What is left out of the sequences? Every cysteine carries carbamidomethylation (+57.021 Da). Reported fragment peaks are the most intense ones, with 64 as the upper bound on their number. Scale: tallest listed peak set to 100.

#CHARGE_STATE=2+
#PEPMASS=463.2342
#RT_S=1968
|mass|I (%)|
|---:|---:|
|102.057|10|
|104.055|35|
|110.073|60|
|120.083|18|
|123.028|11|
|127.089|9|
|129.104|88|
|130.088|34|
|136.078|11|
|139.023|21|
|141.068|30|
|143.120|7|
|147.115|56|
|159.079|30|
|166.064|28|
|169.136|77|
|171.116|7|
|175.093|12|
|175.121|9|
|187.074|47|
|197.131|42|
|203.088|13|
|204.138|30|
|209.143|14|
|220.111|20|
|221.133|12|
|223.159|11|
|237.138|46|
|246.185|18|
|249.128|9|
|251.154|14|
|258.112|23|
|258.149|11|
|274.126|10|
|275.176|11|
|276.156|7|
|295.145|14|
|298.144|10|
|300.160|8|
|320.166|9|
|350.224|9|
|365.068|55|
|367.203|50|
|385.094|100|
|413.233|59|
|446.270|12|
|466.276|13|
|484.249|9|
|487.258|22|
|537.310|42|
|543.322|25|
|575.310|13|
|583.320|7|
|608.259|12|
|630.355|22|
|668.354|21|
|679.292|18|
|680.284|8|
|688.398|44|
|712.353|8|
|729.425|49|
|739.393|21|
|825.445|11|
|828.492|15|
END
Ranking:
  ADAMAVYGK - 99%
Formula: C40H64N10O13S
Error: +17.6 ppm
Intensity explained: 33%
Bonds covered: 7 of 8
Protein: Pyruvate:ferredoxin (Flavodoxin) oxidoreductase (nifJ, A0AAW8R9F2)
Precursor neutral mass: 924.454 Da
Order not shown by the fragments: A1-D2
Peak annotations:
104.055  imm M
129.104  y1-H2O
130.088  y1-NH3
136.078  imm Y
147.115  y1
159.079  a2
187.074  b2
204.138  y2
258.112  b3
274.126  int AMA
320.166  int VYG
367.203  y3
466.276  y4
537.310  y5
668.354  y6
739.393  y7

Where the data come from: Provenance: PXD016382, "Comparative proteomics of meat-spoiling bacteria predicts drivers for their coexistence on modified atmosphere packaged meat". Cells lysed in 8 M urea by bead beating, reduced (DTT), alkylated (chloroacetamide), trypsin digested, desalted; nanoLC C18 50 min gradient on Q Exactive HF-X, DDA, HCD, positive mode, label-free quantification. Recorded for this sample: material: bacterial cells; medium: meat simulation medium; time: exponential growth phase. Proteolysis: trypsin. Setup: Q Exactive HF-X, HCD.